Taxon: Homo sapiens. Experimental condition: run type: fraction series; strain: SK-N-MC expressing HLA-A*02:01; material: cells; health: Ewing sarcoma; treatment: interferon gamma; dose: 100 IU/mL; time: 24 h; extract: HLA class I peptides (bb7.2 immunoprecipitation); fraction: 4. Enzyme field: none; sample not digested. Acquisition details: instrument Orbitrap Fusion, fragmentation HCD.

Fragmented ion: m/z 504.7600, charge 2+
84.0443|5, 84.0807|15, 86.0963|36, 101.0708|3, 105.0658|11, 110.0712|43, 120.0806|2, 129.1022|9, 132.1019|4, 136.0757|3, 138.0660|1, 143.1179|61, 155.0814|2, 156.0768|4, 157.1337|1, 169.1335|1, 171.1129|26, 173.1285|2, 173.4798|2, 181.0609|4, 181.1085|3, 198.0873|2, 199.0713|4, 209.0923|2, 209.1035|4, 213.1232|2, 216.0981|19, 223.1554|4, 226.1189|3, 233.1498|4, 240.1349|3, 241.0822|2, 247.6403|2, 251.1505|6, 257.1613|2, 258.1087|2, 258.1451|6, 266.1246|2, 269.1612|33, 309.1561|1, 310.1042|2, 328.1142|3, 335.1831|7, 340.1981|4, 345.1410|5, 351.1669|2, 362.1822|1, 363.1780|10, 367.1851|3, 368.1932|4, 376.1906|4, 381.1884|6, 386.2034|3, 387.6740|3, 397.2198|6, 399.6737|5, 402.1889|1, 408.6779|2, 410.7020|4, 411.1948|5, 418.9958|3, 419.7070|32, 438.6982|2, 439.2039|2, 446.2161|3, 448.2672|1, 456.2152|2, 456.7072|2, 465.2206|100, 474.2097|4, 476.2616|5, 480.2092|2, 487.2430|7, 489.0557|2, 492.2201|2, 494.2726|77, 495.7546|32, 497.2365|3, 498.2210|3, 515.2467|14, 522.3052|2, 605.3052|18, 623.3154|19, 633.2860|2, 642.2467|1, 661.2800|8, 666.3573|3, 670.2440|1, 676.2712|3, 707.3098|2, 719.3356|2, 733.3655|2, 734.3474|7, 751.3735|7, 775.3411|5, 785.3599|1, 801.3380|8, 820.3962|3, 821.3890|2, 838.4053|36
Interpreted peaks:
ion	m/z
y1	132.10
y2	269.16
y3	340.20
y4	397.22
y5	494.27
y5^2	247.64
y6	623.32
y7	751.37
y7^2	376.19
y8	838.41
y8^2	419.71
b2	171.11
b3	258.15
b4	386.20
b5	515.25
y2-18	251.15
y6-18	605.31
y7-18	733.37
y7-17	734.35
y7-18^2	367.19
y8-18	820.40
y8-18^2	410.70
y8-17^2	411.19
b3-18	240.13
b4-18	368.19
b5-18	497.24
b5-17	498.22
a2	143.12
p-18^2	495.75
internal PG	155.08
internal AH-28	181.11
internal SQ-18	198.09
internal AH	209.10
internal SQ	216.10
internal PGA	226.12
internal QE	258.11
internal GAH	266.12
internal SQE	345.14
internal PGAH	363.18
imm(E-18)	84.04
imm(L/I)	86.10
imm(Q)	101.07
imm(H)	110.07
Shortlist:
  GLSQEPGAHL (confidence 0.99)
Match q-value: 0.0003
Protein's organism: Homo sapiens
Observed mass: 1007.505 Da